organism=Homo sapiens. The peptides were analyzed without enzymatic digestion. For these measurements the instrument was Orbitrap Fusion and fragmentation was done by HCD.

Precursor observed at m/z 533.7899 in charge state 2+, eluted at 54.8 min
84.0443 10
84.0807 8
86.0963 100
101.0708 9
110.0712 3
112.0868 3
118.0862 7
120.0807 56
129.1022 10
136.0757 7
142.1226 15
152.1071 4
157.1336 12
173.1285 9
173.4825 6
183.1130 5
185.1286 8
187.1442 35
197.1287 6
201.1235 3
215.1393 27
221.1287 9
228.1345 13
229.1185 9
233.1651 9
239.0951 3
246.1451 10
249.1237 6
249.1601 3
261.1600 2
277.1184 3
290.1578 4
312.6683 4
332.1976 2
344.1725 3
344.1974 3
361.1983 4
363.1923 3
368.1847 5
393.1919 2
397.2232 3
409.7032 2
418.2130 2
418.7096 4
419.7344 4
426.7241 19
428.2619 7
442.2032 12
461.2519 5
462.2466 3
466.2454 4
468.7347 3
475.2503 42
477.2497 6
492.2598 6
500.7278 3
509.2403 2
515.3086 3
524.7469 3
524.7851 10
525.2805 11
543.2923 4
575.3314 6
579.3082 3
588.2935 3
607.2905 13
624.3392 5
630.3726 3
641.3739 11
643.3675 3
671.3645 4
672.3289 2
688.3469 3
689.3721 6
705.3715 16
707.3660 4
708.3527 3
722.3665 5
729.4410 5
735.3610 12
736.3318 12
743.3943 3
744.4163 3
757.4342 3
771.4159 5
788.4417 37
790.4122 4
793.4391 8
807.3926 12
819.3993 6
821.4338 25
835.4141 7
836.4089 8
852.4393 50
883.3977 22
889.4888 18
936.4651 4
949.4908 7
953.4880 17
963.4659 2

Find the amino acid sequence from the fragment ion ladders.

Given a precursor m/z of 533.7899 and a charge of 2+, the neutral mass equals 1065.565 Da.

y series, read from the C-terminus, starting from water plus a proton (19.018):
y1 118.0862: +99.0684 = V
y2 246.1451: +128.0589 = Q
y(n) 705.3715: +459.2264 = a gap, left open
y(n) 852.4393: +147.0678 = F
y(n) 953.4880: +101.0487 = T
Beyond the last y ion, up to the whole peptide (MH+): 113.08 = L/I

b ladder (N-terminus first), start = proton (1.007):
b2 215.1393: +214.1320 = a gap (could be L/I + T, in either order)
b(n) 575.3314: +360.1921 = a gap, left open
b(n) 722.3665: +147.0351 = M(+15.99)
b(n) 821.4338: +99.0673 = V
b(n) 949.4908: +128.0570 = Q
Delta mass, final b ion to full peptide (MH+ minus water): 99.07 = V

Between the cleavages of b 575.3314 and y 705.3715, by the precursor mass: 213.12 = a gap (could be G + R, or N + V, in either order)

Reading, N- to C-terminus: LTF<gap 213.12>M[+15.9949]VQV (unresolved stretches are given as masses). L stands for leucine or isoleucine, which have the same mass.

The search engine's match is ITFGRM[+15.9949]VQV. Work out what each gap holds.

The gap of 213.12 is GR, calculated 213.123.
The whole peptide comes to 1065.564 Da, against 1065.565 measured.

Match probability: 0.99
Peak labels:
ion	m/z
Imm-Q-17	84.0443
Imm-L/I	86.0963
Imm-Q	101.0708
Imm-R-17	112.0868
y1	118.0862
Imm-F	120.0807
a2	187.1442
b2-18	197.1287
b2	215.1393
int(TF-28)	221.1287
y2-18	228.1345
y2-17	229.1185
y2	246.1451
int(TF)	249.1237
b3-18	344.1974
int(FGR)	361.1983
y7-17^2	418.2130
y7^2	426.7241
int(TFGR)	462.2466
b8-18^2	466.2454
y8-17^2	468.7347
b8^2	475.2503
y8^2	477.2497
p-18^2	524.7851
p-17^2	525.2805
b5	575.3314
y6-64	641.3739
y6-17	688.3469
y6	705.3715
b6	722.3665
b7-64	757.4342
y7-64	788.4417
a7	793.4391
b7	821.4338
y7-17	835.4141
y7	852.4393
y8-64	889.4888
y8-17	936.4651
b8	949.4908
y8	953.4880
Probably co-isolated: ALFEDVRAM[+15.9949], 2+, precursor 534.26. Ions: b2 185.1286, b3 332.1976, y3 393.1919, y4 492.2598, y5 607.2905, y6 736.3318, y7 883.3977